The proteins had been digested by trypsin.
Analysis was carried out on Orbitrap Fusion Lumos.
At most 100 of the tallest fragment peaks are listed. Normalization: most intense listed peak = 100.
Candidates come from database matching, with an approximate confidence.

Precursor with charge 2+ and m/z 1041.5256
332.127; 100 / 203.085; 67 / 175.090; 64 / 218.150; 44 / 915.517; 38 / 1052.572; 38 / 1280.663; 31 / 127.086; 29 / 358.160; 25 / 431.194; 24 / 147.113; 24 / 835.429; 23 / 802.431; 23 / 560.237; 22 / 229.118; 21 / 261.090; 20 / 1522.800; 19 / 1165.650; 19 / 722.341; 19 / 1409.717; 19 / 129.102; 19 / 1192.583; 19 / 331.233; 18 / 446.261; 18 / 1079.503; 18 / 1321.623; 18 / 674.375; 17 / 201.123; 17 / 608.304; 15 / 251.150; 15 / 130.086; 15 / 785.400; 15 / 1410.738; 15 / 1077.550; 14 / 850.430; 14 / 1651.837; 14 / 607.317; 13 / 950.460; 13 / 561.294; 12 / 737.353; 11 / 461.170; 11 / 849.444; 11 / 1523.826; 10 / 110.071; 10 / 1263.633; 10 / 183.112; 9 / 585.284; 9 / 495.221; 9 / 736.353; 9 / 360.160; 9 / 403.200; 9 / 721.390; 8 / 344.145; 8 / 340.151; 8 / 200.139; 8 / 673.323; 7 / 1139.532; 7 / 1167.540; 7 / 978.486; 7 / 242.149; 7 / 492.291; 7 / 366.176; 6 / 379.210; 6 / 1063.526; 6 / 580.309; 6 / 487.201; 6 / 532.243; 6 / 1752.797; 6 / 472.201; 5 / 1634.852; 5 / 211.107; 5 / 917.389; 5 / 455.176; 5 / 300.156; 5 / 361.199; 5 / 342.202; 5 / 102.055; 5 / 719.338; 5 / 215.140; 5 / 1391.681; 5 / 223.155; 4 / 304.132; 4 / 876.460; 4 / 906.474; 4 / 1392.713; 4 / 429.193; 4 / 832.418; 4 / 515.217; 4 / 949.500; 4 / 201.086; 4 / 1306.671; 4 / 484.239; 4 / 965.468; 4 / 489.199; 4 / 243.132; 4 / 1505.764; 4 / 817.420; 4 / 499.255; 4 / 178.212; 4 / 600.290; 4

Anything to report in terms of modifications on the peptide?
No reportable modification.

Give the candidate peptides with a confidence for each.
AMEVEIEDLHLQIDDIAK, probability 0.99

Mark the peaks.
[(332.127, "b3"), (203.085, "b2"), (175.090, "a2"), (218.150, "y2"), (915.517, "y8"), (1052.572, "y9"), (358.160, "int EVE"), (431.194, "b4"), (147.113, "y1"), (802.431, "y7"), (560.237, "b5"), (229.118, "int EV"), (261.090, "int ME"), (1522.800, "y13"), (1165.650, "y10"), (1409.717, "y12"), (129.102, "y1-H2O"), (331.233, "y3"), (446.261, "y4"), (674.375, "y6"), (201.123, "y2-NH3"), (251.150, "int LH"), (130.086, "y1-NH3"), (785.400, "y7-NH3"), (1651.837, "y14"), (561.294, "y5"), (110.071, "imm(H)"), (495.221, "int EDLH"), (360.160, "int MEV"), (403.200, "a4"), (344.145, "int IDD"), (340.151, "int EVE-H2O"), (200.139, "y2-H2O"), (673.323, "b6"), (1139.532, "a10"), (1167.540, "b10"), (242.149, "int LQ"), (492.291, "int LHLQ"), (366.176, "int DLH"), (379.210, "int HLQ"), (487.201, "int EIED"), (532.243, "a5"), (472.201, "int QIDD"), (211.107, "int EV-H2O"), (917.389, "b8"), (300.156, "int DIA"), (342.202, "int VEI"), (102.055, "imm(E)"), (215.140, "int EI-CO"), (223.155, "int LH-CO"), (304.132, "a3"), (1392.713, "y12-NH3"), (489.199, "int MEVE"), (243.132, "int EI"), (1505.764, "y13-NH3"), (817.420, "y14-H2O 2+")]

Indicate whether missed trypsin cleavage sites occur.
No, none.

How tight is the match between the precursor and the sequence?
theoretical_mz=1041.5248; error=+0.8 ppm.